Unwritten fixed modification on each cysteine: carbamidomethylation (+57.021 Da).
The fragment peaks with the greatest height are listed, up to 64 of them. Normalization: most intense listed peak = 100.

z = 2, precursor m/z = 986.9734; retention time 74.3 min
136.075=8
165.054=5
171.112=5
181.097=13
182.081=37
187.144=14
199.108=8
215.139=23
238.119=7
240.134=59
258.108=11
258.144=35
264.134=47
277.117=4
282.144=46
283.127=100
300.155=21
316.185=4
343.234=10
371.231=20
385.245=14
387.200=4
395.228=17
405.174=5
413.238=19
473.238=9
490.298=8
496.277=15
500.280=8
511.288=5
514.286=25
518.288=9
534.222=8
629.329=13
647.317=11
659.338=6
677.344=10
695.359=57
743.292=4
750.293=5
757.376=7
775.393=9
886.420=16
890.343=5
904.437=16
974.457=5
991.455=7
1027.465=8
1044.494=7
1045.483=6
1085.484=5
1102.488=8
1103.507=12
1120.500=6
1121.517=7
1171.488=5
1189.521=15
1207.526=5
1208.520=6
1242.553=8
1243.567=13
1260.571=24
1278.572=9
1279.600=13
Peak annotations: 136.075 = Y immonium | 171.112 = int(PT-CO) | 181.097 = int(PT-H2O) | 182.081 = y1 | 187.144 = int(TI-CO) | 199.108 = int(PT) | 215.139 = int(TI) | 240.134 = b3-H2O | 258.108 = int(EQ) | 258.144 = b3 | 277.117 = int(FE) | 282.144 = int(PTT-H2O) | 283.127 = y2 | 300.155 = int(PTT) | 316.185 = int(TTI) | 343.234 = a4 | 371.231 = b4 | 405.174 = int(FEQ) | 413.238 = int(PTTI) | 490.298 = a5 | 500.280 = b5-H2O | 514.286 = int(PTTIT) | 518.288 = b5 | 629.329 = b6-H2O | 677.344 = y6-H2O | 695.359 = y6 | 757.376 = b7-H2O | 775.393 = b7 | 886.420 = b8-H2O | 904.437 = b8 | 974.457 = b9-NH3 | 991.455 = b9 | 1102.488 = b10-H2O | 1103.507 = b10-NH3 | 1120.500 = b10 | 1189.521 = b11-H2O | 1207.526 = b11 | 1208.520 = b11 isotope | 1260.571 = b12-H2O | 1278.572 = b12
Best match: GTVIFEQESESAPTTITY
Estimated probability: 0.99
Chemical formula: C87H133N19O33
Mass error: +0.5 ppm
Matched intensity: 75%
Bonds covered: 11 of 17
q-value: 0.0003
From protein: Superoxide dismutase [Cu-Zn] (SMACR_05035, A0A8S9A5J0)
Neutral mass: 1971.932 Da
Specificity: one end was not made by the enzyme
Stretches of unproven order: G1-V3, E6-Q7, P13-I16

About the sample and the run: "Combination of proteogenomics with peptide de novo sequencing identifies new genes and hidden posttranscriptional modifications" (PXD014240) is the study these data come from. Source species: Sordaria macrospora. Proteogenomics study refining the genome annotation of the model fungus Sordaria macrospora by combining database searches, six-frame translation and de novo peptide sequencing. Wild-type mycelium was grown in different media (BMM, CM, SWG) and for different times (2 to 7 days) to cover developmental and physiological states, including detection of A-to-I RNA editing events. Experimental condition: strain: R19027 (wild type); genotype: wild type; genome: PRJNA391581; material: mycelium; time: 7 days; medium: BMM liquid medium; method: trypsin digestion, pH 8. The protease here was trypsin.